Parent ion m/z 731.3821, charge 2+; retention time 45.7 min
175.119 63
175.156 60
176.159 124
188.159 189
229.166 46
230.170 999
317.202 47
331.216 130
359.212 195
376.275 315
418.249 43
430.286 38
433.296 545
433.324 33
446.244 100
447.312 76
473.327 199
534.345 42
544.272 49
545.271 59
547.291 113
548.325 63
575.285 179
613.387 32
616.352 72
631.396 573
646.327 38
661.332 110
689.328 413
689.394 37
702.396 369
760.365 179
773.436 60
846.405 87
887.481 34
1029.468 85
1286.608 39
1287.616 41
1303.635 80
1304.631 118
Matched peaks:
376.275  y1+ +K[TMT6plex]
433.296  y2+ +G
548.325  y3+ +D
702.396  y5+ +PG
773.436  y6+ +A
887.481  y7+ +N
359.212  b1+ +[TMT6plex]-E
446.244  b2+ +S
575.285  b3+ +E
689.328  b4+ +N
760.365  b5+ +A
1029.468  b8+ +PGD
331.216  a1+
418.249  a2+
547.291  a3+
661.332  a4+
230.170  tag ion
Possible sequences: {"[TMT6plex]-ESENAPGDGK[TMT6plex]": 0.99}
Molecular formula: C55[13C]8H102N14[15N]2O23; Theoretical neutral mass: 1460.7513 Da; Error: -1.1 ppm; Explained intensity: 65%; Source protein: E3 ubiquitin-protein ligase RBBP6 (RBBP6, Q7Z6E9); Species: Homo sapiens; Residues the ladder does not order: P6-G7

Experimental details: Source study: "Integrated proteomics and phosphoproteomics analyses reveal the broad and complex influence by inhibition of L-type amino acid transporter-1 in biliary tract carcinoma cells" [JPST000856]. The sample was taken from Homo sapiens. The sample: strain: KKU-100; material: biliary tract cancer cells; extract: whole proteome. Proteolysis: trypsin. For these measurements the instrument was Q Exactive.